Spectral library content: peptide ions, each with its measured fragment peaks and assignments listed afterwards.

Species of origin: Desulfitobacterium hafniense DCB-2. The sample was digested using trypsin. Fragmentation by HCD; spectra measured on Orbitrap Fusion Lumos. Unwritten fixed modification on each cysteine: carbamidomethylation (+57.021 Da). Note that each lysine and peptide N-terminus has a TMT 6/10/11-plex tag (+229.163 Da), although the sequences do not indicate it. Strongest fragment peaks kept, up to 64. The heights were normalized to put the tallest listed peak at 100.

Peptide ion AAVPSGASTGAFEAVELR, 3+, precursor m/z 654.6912
116.071 2
120.081 11 immonium F
153.067 2
158.093 4 y1-NH3
159.077 4 int. AS
167.082 6 int. PS-H2O
171.077 6
175.120 13 y1
185.093 2 int. PS
191.119 2
198.088 3
210.088 3
224.104 10 int. PSG-H2O
228.099 4
229.119 2 int. VE
230.115 2 int. TGA
230.171 4 intact tag
242.115 4 int. PSG
249.124 3 int. FE-CO
271.178 4 y2-NH3
273.214 2 a1
277.120 7 int. FE
281.126 4
284.688 2
288.204 20 y2
300.157 3 int. EAV
301.209 7 b1
313.152 3 int. PSGA
319.199 6
333.712 2
344.251 4 a2
347.710 12
348.157 6 int. AFE
356.715 2
372.246 33 b2
382.174 2
382.210 2
392.234 4
400.221 2 y3-NH3
417.248 6 y3
443.320 11 a3
468.264 4
470.313 3
471.315 100 b3
496.774 2
505.780 4
516.316 8 y4
587.354 24 y5
637.391 2 b5-H2O
684.427 2 a6
694.412 4 b6-H2O
698.386 3 y6-H2O
712.423 38 b6
716.397 21 y6
755.465 6 a7
783.460 17 b7
852.482 6 b8-H2O
863.465 27 y7
870.492 4 b8
934.503 12 y8
991.524 29 y9
1092.572 9 y10
1143.583 5
1179.604 6 y11
How sure: firm, 99%

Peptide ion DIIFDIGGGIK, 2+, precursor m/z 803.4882
120.081 2 immonium F
173.150 3
175.157 2
176.160 2
178.249 2
178.256 2
186.153 3
188.160 5
199.181 2 int. II-CO
227.176 2 int. II
230.171 40 intact tag
230.178 3
247.197 2
248.181 2
257.162 2
273.213 11
344.196 2
345.199 86 b1
376.188 3 int. IFD
376.278 34 y1
430.289 32 a2
457.300 4
458.284 63 b2
486.289 2
489.362 8 y2
502.300 2
503.302 2
541.321 2
543.373 10 a3
546.384 10 y3
571.368 44 b3
603.406 15 y4
605.319 2
616.385 2
660.428 42 y5
690.443 6 a4
697.386 5
718.437 16 b4
735.464 2
761.480 4
773.512 44 y6
794.483 3 prec-H2O++
833.465 100 b5
878.482 2
888.539 23 y7
918.555 3 a6
946.549 14 b6
1003.571 9 b7
1017.598 2 y8-H2O
1035.609 34 y8
1060.593 6 b8
1117.614 14 b9
1148.693 17 y9
1202.704 3 a10
1230.699 6 b10
1248.711 2
1261.778 8 y10
1376.805 6
1430.825 2
1433.832 2
1447.845 11
1448.842 15
1450.851 8
1451.849 10
How sure: firm, 99%

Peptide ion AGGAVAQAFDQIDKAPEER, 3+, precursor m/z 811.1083
101.072 6 immonium Q
120.082 13 immonium F
158.094 6 y1-NH3
175.120 49 y1
176.161 7
186.089 7 int. GGA
186.154 5
188.161 11
200.105 16 int. AQ
226.121 5
227.105 9 int. PE
229.131 4
230.172 100 intact tag
257.127 7
263.105 5 int. FD
269.127 5
271.142 5 int. AQA
273.215 18 a1
287.138 6 y2-NH3
293.184 4
301.210 20 b1
304.164 60 y2
311.174 4
313.247 4
328.201 4
328.703 15
356.148 6 int. PEE
356.196 5
358.232 10 b2
387.259 4 a3
415.254 21 b3
428.252 5
429.307 10 int. KA
458.297 25 a4
473.297 4 int. DK
479.784 48 y6++
486.292 77 b4
513.235 13 y4-NH3
530.262 31 y4
544.335 5 int. DKA
557.366 18 a5
585.362 76 b5
601.300 17 y5
628.405 4 a6
649.359 7 y9-NH3++
655.404 6 int. KAPE
656.400 42 b6
657.871 16 y9++
673.426 6
756.462 6 a7
784.458 28 b7
800.433 7
801.433 10
804.442 4
855.496 15 b8
958.560 18 y6
1073.588 9 y7
1117.594 15 b10
1129.091 4
1137.100 5
1137.600 14
1157.606 5
1186.673 4 y8
1314.733 5 y9
How sure: firm, 99%